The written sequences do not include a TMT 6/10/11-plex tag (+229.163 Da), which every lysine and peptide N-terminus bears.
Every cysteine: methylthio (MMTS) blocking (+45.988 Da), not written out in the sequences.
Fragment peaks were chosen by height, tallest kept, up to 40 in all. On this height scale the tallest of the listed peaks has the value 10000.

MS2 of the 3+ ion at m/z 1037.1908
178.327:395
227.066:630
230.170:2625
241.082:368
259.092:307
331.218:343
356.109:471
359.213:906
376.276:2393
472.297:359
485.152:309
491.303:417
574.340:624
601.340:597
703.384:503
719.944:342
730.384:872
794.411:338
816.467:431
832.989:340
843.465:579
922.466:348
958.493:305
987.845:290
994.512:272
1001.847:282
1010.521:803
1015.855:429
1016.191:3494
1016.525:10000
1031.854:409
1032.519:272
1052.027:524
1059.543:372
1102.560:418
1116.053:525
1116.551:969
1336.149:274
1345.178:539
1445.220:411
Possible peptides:
- ELEEISERLEEAGGATSAQIEM[+15.9949]N[+0.9840]K (weak)
- ELEEISERLEEAGGATSAQ[+0.9840]IEM[+15.9949]NK (very weak)
The doubt is over which residue is modified.
Observed mass: 3108.551 Da
Marked peaks, assuming the first:
376.276: y1
491.303: y2
359.213: b1
472.297: b2
601.340: b3
730.384: b4
843.465: b5
1059.543: b7
574.340: y3-CH4SO
703.384: y4-CH4SO
816.467: y5-CH4SO
331.218: a1
1015.855: p-CH4SO+++
230.170: whole tag

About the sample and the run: This sample is of Mus musculus origin. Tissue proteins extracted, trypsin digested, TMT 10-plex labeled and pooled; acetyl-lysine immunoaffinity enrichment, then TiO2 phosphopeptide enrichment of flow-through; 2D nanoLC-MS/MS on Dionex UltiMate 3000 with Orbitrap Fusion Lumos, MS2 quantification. Conditions of this sample: strain: C57BL/6J; material: quadriceps muscle; extract: TiO2 phosphopeptide enrichment (acetyl-lysine flow-through); sex: male; mixed groups: young, aged, aged + Corylin, pooled reference. Enzymatic digestion was performed using trypsin. Tandem mass spectra were obtained on Orbitrap Fusion Lumos.